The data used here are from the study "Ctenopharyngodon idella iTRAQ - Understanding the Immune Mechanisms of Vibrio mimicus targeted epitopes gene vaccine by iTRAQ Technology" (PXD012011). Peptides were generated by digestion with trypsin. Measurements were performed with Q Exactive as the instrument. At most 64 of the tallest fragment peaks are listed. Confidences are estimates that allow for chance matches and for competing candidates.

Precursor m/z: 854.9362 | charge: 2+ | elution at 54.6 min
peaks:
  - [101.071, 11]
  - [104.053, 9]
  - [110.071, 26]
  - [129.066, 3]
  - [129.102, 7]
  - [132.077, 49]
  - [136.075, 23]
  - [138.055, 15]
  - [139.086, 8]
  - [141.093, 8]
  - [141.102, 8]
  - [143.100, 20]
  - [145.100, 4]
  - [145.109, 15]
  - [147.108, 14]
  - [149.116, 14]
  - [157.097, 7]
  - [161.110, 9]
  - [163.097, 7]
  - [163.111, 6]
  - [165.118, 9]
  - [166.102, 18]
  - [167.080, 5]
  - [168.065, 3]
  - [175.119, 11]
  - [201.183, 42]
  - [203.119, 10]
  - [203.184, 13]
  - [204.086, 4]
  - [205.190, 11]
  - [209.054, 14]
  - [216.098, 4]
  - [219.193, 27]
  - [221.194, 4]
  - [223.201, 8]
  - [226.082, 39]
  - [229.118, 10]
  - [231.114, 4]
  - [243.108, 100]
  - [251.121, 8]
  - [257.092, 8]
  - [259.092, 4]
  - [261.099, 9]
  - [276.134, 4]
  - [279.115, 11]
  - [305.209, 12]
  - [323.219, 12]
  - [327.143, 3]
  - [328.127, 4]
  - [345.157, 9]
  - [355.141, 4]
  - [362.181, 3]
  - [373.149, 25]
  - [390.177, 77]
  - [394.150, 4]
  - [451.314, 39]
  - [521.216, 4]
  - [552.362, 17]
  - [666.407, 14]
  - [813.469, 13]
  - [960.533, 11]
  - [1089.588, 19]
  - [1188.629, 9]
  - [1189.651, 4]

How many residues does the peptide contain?
Its length is 11 residues.

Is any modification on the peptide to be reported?
Yes, the peptide is modified: an iTRAQ 8-plex tag on K11.

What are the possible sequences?
NQFMVEFFNTK(itraq8)
Reliability: firm

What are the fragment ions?
243.108 is b2, 390.177 is b3, 226.082 is b2-NH3, 451.314 is y1, 373.149 is b3-NH3, 1089.588 is y6, 552.362 is y2, 666.407 is y3, 813.469 is y4, 279.115 is internal-FM, 960.533 is y5, 101.071 is imm Q, 229.118 is internal-VE, 203.119 is internal-MV-CO, 104.053 is imm M, 251.121 is internal-FM-CO, 276.134 is internal-QF, 521.216 is b4, 231.114 is internal-MV, 216.098 is internal-NT, 362.181 is a3

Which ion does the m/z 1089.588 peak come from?
The signal at m/z 1089.588 corresponds to y6, namely the last 6 residues (EFFNTK), charge 1+.

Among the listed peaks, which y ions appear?
y1, y2, y3, y4, y5 and y6.

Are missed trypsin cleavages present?
Count: 0.

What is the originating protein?
F-box only protein 50 (F2X8D1), residues 211 to 221.